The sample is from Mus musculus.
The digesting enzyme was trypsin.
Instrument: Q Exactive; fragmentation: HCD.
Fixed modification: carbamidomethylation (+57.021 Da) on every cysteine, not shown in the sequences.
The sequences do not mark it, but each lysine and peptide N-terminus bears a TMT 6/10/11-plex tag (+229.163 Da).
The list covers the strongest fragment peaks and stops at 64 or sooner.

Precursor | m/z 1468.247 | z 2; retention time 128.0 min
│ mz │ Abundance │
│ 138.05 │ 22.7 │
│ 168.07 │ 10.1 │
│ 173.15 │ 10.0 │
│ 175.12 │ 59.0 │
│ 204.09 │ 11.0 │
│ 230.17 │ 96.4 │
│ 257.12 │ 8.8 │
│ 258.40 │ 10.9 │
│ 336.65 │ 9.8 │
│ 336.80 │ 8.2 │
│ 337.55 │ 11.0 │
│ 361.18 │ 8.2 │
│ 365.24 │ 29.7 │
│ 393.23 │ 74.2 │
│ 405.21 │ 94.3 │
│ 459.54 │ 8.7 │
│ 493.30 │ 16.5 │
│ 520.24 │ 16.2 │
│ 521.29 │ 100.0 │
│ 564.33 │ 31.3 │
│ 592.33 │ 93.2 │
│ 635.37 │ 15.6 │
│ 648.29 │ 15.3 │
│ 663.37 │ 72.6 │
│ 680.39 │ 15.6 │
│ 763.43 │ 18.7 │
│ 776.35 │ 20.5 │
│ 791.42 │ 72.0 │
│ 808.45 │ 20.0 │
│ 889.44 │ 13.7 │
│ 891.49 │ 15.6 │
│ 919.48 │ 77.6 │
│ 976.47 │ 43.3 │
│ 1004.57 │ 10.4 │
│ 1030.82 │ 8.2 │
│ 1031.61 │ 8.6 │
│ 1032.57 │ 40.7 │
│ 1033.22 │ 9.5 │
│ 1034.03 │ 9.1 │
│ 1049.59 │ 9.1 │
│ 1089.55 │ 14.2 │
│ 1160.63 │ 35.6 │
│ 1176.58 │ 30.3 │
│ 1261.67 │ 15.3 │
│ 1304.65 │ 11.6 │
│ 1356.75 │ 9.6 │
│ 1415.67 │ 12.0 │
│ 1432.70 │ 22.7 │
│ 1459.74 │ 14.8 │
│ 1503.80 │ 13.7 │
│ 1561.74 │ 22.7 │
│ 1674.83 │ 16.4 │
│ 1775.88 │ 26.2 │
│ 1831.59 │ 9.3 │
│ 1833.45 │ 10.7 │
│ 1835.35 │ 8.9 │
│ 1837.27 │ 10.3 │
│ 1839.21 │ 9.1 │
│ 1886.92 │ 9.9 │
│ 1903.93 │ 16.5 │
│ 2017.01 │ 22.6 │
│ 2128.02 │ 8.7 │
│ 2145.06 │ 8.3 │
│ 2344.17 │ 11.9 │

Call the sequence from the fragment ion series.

In neutral form, the 2+ precursor at m/z 1468.247 has a mass of 2934.479 Da.

y series | from C-terminus | start H2O + H+ (19.018):
y1 175.12: +156.10 = R
y3 405.21: +230.09 = a gap that may be E + T, or M + V (this step gives no order)
y4 520.24: +115.03 = D
y5 648.29: +128.05 = Q
y6 776.35: +128.06 = Q
y7 889.44: +113.09 = L/I
y8 976.47: +87.03 = S
y9 1089.55: +113.08 = L/I
y10 1176.58: +87.03 = S
y11 1304.65: +128.07 = Q
y12 1432.70: +128.05 = Q
y13 1561.74: +129.04 = E
y14 1674.83: +113.09 = L/I
y15 1775.88: +101.05 = T
y16 1903.93: +128.05 = Q
y17 2017.01: +113.08 = L/I
y18 2145.06: +128.05 = Q
y20 2344.17: +199.11 = a gap that may be A + Q (this step gives no order)
The gap from the last y ion to the whole peptide (MH+) is 591.32, which corresponds to a stretch of undetermined residues

From the N-terminus, the b series, with one proton (1.007) as its origin:
b1 393.23: +392.22 = Y with the terminal +229.16
b2 521.29: +128.06 = Q
b3 592.33: +71.04 = A
b4 663.37: +71.04 = A
b5 791.42: +128.05 = Q
b6 919.48: +128.06 = Q
b7 1032.57: +113.09 = L/I
b8 1160.63: +128.06 = Q
b9 1261.67: +101.04 = T
b11 1503.80: +242.13 = a gap that may be E + L/I (this step gives no order)

Partial sequence: YQAAQQLQTLEQQSLSLQQD<gap 230.09>R. Leu and Ile weigh the same, so both are written L.

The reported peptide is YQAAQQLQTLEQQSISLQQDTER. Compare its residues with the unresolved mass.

TE weighs 230.090, for the gap of 230.09.
Total: 2934.489 Da calculated, 2934.479 Da from the precursor.

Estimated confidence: 99%
Marked peaks: b2 (521.29) | tag ion (230.17) | y3 (405.21) | b3 (592.33) | b6 (919.48) | b1 (393.23) | b4 (663.37) | b5 (791.42) | y1 (175.12) | y8 (976.47) | b7 (1032.57) | b8 (1160.63) | a3 (564.33) | y10 (1176.58) | a1 (365.24) | y15 (1775.88) | y13 (1561.74) | y12 (1432.70) | y17 (2017.01) | y6 (776.35) | a5 (763.43) | y16 (1903.93) | a2 (493.30) | y14 (1674.83) | y4 (520.24) | a4 (635.37) | a6 (891.49) | b9 (1261.67) | y5 (648.29) | parent-NH3^2 (1459.74) | y9 (1089.55) | y7 (889.44) | b11 (1503.80) | y12-NH3 (1415.67) | y20 (2344.17) | y11 (1304.65) | a7 (1004.57) | b10-H2O (1356.75) | int(QQ) (257.12) | y18 (2145.06)